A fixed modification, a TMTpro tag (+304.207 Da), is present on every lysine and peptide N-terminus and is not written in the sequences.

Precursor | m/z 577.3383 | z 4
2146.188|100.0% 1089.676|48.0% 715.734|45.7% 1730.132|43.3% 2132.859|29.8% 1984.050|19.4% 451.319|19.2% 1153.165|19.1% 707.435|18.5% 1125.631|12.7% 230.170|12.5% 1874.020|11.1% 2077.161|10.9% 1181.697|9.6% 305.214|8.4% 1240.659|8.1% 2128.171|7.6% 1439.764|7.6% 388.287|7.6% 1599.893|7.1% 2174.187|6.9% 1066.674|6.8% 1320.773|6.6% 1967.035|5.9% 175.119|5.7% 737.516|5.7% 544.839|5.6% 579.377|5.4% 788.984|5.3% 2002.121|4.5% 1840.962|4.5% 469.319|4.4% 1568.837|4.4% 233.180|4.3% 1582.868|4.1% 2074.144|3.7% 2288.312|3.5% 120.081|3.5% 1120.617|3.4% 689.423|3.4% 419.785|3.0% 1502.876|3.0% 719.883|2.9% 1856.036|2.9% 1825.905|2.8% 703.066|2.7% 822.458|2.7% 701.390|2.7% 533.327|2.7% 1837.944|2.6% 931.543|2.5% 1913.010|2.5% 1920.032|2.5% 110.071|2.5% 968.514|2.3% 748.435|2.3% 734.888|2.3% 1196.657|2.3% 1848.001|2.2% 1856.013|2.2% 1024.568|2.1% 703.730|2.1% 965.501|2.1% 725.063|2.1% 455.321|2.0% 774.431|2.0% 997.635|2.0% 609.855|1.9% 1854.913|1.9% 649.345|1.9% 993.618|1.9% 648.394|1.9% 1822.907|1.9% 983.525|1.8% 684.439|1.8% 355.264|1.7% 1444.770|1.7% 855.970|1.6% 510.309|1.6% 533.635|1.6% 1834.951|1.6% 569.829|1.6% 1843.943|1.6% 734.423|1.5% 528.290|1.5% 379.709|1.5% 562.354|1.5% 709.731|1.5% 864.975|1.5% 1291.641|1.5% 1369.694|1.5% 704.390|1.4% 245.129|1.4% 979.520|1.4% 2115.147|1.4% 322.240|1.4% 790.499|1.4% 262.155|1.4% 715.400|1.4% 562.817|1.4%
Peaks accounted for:
451.319  y1 +K
579.377  y2 +Q
707.435  y3 +Q
822.458  y4 +D
1125.631  y6 +RF
1240.659  y7 +D
1369.694  y8 +E
734.888  y9²⁺ +V
737.516  b1 +K
419.785  b2²⁺ +T
469.319  b3²⁺ +V
1066.674  b4 +E
1181.697  b5 +D
1599.893  b8 +RFD
1856.013  b10 +QQ
562.354  y2-NH3
689.423  y3-H2O
1320.773  b6-NH3
734.423  b7-NH3²⁺
1582.868  b8-NH3
855.970  b9-NH3²⁺
120.081  Imm-F
305.214  cleaved tag
Top hit: KTVEDRFDQQK - confident, 99%
PTMs: only the fixed ones; Elemental formula: C83[13C]21H171N21[15N]6O30; Monoisotopic mass: 2305.3212 Da; Protein match: Desmoplakin (Dsp, E9Q557); Taxon: Mus musculus; Order taken from the database: R6-F7

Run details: Taxon: Mus musculus. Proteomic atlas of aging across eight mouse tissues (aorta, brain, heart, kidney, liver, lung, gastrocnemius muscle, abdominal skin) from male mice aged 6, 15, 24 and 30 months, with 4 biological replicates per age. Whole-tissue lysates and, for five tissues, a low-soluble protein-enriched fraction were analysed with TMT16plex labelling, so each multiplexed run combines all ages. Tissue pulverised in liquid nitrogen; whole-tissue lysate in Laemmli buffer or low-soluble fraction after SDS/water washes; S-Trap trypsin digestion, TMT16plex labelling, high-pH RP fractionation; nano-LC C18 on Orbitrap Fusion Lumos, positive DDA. Sample conditions: strain: C57BL/6J; genotype: wild type; mixed in run: ages 6, 15, 24 and 30 months. Proteolysis: trypsin. Measured on Orbitrap Fusion Lumos.